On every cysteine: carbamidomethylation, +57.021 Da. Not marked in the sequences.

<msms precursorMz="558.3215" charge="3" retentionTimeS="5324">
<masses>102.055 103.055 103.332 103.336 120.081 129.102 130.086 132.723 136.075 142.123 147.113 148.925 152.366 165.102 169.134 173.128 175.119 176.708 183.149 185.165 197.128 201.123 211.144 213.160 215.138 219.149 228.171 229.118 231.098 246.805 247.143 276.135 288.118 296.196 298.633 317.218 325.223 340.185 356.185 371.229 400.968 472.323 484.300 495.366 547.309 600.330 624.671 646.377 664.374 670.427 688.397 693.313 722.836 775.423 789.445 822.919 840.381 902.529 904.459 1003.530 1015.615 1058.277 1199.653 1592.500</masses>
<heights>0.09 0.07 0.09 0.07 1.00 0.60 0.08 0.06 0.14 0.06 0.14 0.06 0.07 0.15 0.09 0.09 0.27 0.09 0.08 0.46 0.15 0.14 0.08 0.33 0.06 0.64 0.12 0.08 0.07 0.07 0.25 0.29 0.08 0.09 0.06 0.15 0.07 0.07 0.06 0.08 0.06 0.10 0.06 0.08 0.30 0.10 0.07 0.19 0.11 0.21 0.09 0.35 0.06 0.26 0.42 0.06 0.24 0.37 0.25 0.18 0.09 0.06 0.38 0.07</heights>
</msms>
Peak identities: y1 +K (147.113), y3 +GI (317.218), y5 +TE (547.309), y6 +V (646.377), y7 +E (775.423), y8 +E (904.459), y9 +V (1003.530), y11 +PV (1199.653), y11++ (600.330), y12++ +K (664.374), b2 +FV (247.143), b6 (670.427), y1-H2O (129.102), y1-NH3 (130.086), a2 (219.149), internal-TEG (288.118), internal-PVV (296.196), internal-VKP (325.223), Imm-E (102.055), Imm-F (120.081)
Peptide: FVVKPVVEEVTEGIK - very high, 99%
Chemical formula: C78H129N17O23
Matched intensity: 47%
Bonds covered: 10 of 14
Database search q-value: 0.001
Species: Stylophora pistillata

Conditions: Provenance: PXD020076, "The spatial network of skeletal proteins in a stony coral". The biological material was derived from Stylophora pistillata. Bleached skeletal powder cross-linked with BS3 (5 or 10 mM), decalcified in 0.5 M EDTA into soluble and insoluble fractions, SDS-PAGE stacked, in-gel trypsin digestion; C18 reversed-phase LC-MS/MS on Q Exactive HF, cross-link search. Conditions of this sample: material: skeleton (cleaned skeletal powder); treatment: BS3 cross-linking; extract: EDTA-soluble skeletal organic matrix. The proteins were cleaved with trypsin. The spectra were recorded on Q Exactive HF.